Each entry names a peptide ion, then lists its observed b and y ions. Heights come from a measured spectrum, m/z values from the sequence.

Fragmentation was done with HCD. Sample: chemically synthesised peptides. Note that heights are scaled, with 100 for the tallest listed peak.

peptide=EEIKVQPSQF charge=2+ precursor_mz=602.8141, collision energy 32
166.086 = 79 y1; 259.092 = 69 b2; 294.145 = 38 y2
381.177 = 11 y3; 478.230 = 100 y4; 599.340 = 31 b5
606.288 = 12 y5; 727.398 = 58 b6; 833.452 = 30 y7
911.483 = 17 b8; 946.536 = 22 y8

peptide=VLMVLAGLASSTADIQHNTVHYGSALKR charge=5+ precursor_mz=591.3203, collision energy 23
175.119 = 4 y1; 213.160 = 35 b2; 311.175 = 1 y8+++
344.198 = 14 y9+++; 344.200 = 14 b3; 397.730 = 1 y7++
443.269 = 7 b4; 466.259 = 4 y8++; 515.793 = 1 y9++
541.962 = 4 y14+++; 556.353 = 6 b5; 566.317 = 1 y10++
574.367 = 1 y5; 580.304 = 5 y15+++; 603.983 = 16 y16+++
623.339 = 3 y11++; 627.390 = 5 b6; 631.389 = 4 y6
637.666 = 30 y17+++; 666.677 = 47 y18+++; 684.411 = 33 b7
691.868 = 6 y12++; 695.687 = 100 y19+++; 719.366 = 61 y20+++
720.381 = 18 b21+++; 755.897 = 6 y13++; 757.061 = 4 y21+++
776.068 = 19 y22+++; 793.742 = 4 b23+++; 794.452 = 3 y7
797.495 = 12 b8; 799.747 = 13 y23+++; 812.439 = 4 y14++
837.442 = 14 y24+++; 868.532 = 2 b9; 869.953 = 6 y15++
870.465 = 5 y25+++; 905.471 = 4 y16++; 931.511 = 1 y8
955.995 = 4 y17++; 999.511 = 2 y18++; 1043.027 = 2 y19++
1078.546 = 1 y20++; 1080.068 = 1 b21++

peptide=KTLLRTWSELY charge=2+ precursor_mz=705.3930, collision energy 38
182.081 = 100 y1; 295.165 = 40 y2; 558.314 = 14 b9++
612.419 = 13 b5; 986.578 = 14 b8; 1067.552 = 15 y8
1115.621 = 97 b9; 1180.636 = 32 y9; 1281.684 = 51 y10

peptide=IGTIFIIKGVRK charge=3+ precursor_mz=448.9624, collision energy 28
147.113 = 1 y1; 171.113 = 6 b2; 230.156 = 1 y4++
272.160 = 2 b3; 294.203 = 1 y5++; 303.214 = 1 y2
350.745 = 1 y6++; 385.245 = 1 b4; 402.282 = 1 y3
407.287 = 2 y7++; 459.304 = 10 y4; 480.821 = 13 y8++
532.313 = 2 b5; 537.363 = 8 y9++; 587.399 = 7 y5
587.887 = 21 y10++; 599.887 = 1 b11++; 616.398 = 100 y11++
645.397 = 1 b6; 700.483 = 6 y6; 813.567 = 3 y7
960.635 = 3 y8; 1073.719 = 1 y9

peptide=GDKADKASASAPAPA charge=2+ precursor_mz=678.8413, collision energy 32
187.108 = 100 y2; 258.145 = 4 y3; 355.198 = 13 y4
372.188 = 2 b4; 426.235 = 2 y5; 487.215 = 2 b5
501.746 = 3 b11++; 550.273 = 5 b12++; 585.791 = 4 b13++
615.310 = 2 b6; 634.318 = 1 b14++; 686.347 = 3 b7
773.379 = 3 b8; 844.416 = 3 b9; 931.448 = 4 b10
985.495 = 2 y11; 1002.485 = 20 b11; 1099.538 = 2 b12
1170.575 = 28 b13